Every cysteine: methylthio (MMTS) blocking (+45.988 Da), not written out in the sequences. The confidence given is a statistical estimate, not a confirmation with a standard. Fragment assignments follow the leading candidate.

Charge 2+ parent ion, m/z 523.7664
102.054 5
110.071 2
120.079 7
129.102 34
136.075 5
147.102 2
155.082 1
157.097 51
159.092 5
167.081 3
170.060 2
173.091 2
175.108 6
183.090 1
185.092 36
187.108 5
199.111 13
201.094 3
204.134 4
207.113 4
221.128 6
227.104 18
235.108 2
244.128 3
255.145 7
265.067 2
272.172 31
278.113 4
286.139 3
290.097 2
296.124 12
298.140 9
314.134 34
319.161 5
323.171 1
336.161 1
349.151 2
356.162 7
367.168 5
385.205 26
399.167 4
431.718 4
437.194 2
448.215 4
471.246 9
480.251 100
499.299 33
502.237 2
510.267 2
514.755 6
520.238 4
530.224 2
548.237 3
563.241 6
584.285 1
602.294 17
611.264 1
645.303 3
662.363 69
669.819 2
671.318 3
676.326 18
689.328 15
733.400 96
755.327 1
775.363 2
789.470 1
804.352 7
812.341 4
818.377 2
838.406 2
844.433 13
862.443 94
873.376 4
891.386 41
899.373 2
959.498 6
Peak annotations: 272.172 [y2], 499.299 [y4], 662.363 [y5], 733.400 [y6], 862.443 [y7], 959.498 [y8], 480.251 [y8^2], 185.092 [b2], 314.134 [b3], 548.237 [b5], 775.363 [b7], 255.145 [y2-NH3], 323.171 [y5-NH3^2], 844.433 [y7-H2O], 471.246 [y8-H2O^2], 167.081 [b2-H2O], 296.124 [b3-H2O], 530.224 [b5-H2O], 157.097 [a2], 286.139 [a3], 520.238 [a5], 207.113 [internal-AY-CO], 227.104 [internal-PE], 235.108 [internal-AY], 278.113 [internal-YN], 298.140 [internal-PEA], 349.151 [internal-AYN], 102.054 [imm(E)], 136.075 [imm(Y)]
Sequence: SPEAYNIPR (very high, 99%)
PTMs: none; Theoretical neutral mass: 1045.5193 Da; Precursor neutral mass: 1045.518 Da; Order not shown by the fragments: N6-I7, P8-R9

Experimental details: Proteins were proteolysed with trypsin. MS instrument: LTQ Orbitrap Elite.